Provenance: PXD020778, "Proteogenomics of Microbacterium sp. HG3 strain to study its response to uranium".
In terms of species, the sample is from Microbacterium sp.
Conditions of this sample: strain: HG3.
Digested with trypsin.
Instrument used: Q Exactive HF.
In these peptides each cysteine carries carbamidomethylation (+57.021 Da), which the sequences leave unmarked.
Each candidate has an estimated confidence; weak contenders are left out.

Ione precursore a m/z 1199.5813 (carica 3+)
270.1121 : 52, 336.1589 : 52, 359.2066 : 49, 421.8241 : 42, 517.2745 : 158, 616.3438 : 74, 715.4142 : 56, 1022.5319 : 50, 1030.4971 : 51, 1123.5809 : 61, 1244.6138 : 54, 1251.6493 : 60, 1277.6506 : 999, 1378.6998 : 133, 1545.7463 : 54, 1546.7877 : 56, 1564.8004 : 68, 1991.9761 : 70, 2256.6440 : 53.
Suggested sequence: SGIGLGSTLDELTTAEPDGAFDATPGTSGYVVGTSPR
ID confidence: 90%
PTMs: none
Formula: C154H242N40O59
Theoretical neutral mass: 3595.7166 Da
Precursor error: +1.5 ppm
Bonds covered: 10 of 36
Order taken from the database: S1-E11, L12-E16, P17-A23, P25-G26, S28-Y30, G33-T34, S35-R37
Explained peaks: 359.21 = y(3), 517.27 = y(5), 616.34 = y(6), 715.41 = y(7), 1022.53 = y(10), 1030.50 = b(11), 1123.58 = y(11), 1277.65 = y(13), 1378.70 = y(14), 1545.75 = b(16)